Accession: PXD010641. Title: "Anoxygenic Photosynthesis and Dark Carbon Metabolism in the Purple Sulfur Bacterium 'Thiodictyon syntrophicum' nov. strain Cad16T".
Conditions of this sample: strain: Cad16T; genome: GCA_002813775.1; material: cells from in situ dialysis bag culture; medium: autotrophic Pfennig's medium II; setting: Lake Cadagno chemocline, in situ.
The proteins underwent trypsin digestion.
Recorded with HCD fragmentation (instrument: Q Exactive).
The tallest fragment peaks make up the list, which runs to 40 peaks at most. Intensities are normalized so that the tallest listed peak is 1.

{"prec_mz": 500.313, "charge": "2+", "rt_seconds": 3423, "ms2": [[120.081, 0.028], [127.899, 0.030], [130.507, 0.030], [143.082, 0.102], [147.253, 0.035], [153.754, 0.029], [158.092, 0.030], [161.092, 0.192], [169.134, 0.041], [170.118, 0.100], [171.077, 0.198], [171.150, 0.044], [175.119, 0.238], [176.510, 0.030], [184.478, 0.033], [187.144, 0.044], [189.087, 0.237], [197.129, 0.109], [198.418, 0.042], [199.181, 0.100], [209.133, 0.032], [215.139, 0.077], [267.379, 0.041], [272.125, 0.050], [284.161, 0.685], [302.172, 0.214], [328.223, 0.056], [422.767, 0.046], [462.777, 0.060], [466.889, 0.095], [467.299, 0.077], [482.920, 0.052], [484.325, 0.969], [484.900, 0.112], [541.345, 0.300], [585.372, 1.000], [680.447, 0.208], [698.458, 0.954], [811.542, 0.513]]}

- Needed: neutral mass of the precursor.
  Multiplying (m/z − 1.00728) by 2 gives a neutral mass of 998.611 Da.

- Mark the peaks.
  158.092 -> y1-NH3, 161.092 -> a2, 169.134 -> int PV-CO, 171.077 -> b2-H2O, 175.119 -> y1, 187.144 -> int TL-CO, 189.087 -> b2, 197.129 -> int PV, 215.139 -> int TL, 284.161 -> b3-H2O, 302.172 -> b3, 328.223 -> int TLL, 467.299 -> y4-NH3, 484.325 -> y4, 585.372 -> y5, 680.447 -> y6-H2O, 698.458 -> y6, 811.542 -> y7

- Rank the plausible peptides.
  STLLTPVLR
ID confidence: 99%
Next best: n/a

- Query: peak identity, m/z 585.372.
  At m/z 585.372 the ion is y5, which denotes the last 5 residues (TPVLR), charge 1+.